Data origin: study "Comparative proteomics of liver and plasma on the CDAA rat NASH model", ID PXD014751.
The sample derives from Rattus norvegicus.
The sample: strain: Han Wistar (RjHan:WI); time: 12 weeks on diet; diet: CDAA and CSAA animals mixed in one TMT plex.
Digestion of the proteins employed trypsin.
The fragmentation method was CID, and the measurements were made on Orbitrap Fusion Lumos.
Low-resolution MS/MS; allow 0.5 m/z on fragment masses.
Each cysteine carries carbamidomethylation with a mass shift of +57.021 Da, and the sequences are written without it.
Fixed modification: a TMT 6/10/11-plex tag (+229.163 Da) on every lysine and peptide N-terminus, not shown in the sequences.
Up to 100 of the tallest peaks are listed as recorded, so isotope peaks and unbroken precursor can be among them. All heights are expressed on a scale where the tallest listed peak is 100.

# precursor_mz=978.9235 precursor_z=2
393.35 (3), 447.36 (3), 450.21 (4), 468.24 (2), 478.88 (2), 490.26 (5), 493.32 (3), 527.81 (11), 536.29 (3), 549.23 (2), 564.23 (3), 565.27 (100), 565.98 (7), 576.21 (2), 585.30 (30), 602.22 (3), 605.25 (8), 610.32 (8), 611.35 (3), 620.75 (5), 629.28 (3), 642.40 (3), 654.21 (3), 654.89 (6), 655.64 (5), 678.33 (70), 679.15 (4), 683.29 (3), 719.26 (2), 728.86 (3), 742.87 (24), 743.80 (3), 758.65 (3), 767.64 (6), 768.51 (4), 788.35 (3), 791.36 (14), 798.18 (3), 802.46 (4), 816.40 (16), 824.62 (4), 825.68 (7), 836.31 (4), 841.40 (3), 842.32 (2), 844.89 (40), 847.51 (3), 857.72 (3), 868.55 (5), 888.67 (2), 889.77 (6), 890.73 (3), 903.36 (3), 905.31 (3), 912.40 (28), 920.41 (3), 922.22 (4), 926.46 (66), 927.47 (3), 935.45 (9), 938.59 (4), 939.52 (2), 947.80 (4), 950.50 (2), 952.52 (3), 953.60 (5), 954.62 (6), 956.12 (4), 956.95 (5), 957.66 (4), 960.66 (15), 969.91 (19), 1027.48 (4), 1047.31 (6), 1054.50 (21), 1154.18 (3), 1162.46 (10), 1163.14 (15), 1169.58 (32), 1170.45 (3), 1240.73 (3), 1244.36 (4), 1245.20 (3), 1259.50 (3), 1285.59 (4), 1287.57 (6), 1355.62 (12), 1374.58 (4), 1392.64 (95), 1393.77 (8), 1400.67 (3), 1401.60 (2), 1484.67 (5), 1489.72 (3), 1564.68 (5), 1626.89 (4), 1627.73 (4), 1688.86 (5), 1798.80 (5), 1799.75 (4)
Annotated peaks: 602.22 = y5, 788.35 = y7 +AD, 903.36 = y8 +D, 1392.64 = y12, 1564.68 = y14 +GD, 393.35 = b1 +Y, 450.21 = b2 +G, 565.27 = b3 +D, 868.55 = b5 +FR, 939.52 = b6 +A, 1054.50 = b7 +D, 527.81 = b7^2, 1169.58 = b8 +D, 1240.73 = b9 +A, 1355.62 = b10 +D, 678.33 = b10^2, 1484.67 = b11 +E, 742.87 = b11^2, 816.40 = b12^2 +F, 1688.86 = b13 +G, 844.89 = b13^2, 926.46 = b14^2 +Y, 1374.58 = y12-H2O, 585.30 = b8^2 or y5-NH3, 969.91 = precursor-H2O^2, 1170.45 = b8 13C, 1393.77 = y12 13C
Proposed sequence: YGDFRADDADEFGYS - high
Modifications: only the fixed ones; Chemical formula: C84[13C]4H118N19[15N]O31; Mass error: -2.7 ppm; Share of listed intensity explained: 63%; Bond coverage: 13 of 14; Protein match: Staphylococcal nuclease domain-containing protein 1 (Snd1, Q66X93); Taxon: Rattus norvegicus; Measured neutral mass: 1955.832 Da; Termini: one end was not made by the enzyme; Stretches of unproven order: F4-R5